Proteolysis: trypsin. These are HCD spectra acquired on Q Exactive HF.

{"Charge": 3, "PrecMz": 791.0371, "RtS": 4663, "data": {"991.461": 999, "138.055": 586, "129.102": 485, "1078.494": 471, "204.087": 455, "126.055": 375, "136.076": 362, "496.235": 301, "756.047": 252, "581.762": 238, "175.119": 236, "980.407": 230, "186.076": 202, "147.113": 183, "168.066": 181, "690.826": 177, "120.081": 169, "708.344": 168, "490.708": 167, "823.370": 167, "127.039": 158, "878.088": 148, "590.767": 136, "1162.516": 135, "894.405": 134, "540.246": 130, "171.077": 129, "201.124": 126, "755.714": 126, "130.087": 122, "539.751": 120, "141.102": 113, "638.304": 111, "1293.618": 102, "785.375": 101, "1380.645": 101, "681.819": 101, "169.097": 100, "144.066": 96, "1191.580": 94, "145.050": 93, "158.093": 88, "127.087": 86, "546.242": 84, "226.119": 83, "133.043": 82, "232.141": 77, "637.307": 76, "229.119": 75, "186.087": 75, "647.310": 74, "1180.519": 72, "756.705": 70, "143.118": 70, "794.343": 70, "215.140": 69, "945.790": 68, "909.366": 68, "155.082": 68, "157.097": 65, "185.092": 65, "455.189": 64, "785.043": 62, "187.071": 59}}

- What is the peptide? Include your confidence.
  APSQHSADADVTLSPADANYQGR
Posterior probability: 0.98
Next best: -

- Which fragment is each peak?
  y9 (991.461) | y10 (1078.494) | imm Y (136.076) | y9²⁺ (496.235) | b12-H2O²⁺ (581.762) | y1 (175.119) | b10 (980.407) | b14²⁺ (690.826) | y6 (708.344) | b10²⁺ (490.708) | y7 (823.370) | b12²⁺ (590.767) | b12-H2O (1162.516) | y8 (894.405) | b11²⁺ (540.246) | int VT (201.124) | y10²⁺ (539.751) | a2 (141.102) | b13-H2O²⁺ (638.304) | b13 (1293.618) | b14 (1380.645) | b14-H2O²⁺ (681.819) | b2 (169.097) | y11 (1191.580) | y1-NH3 (158.093) | y2 (232.141) | y5 (637.307) | int AN (186.087) | b13²⁺ (647.310) | b12 (1180.519) | b8 (794.343) | int TL (215.140) | int PS-CO (157.097) | int PS (185.092) | int AD (187.071)

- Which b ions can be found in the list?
  b2, b8, b10, b11, b12, b13 and b14.

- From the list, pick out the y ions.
  y1, y2, y5, y6, y7, y8, y9, y10 and y11.

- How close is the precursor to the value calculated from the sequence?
  A theoretical m/z of 791.0352 puts the error at +2.5 ppm.

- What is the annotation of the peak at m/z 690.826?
  m/z 690.826 corresponds to b14²⁺, i.e. the first 14 residues (APSQHSADADVTLS), charge 2+.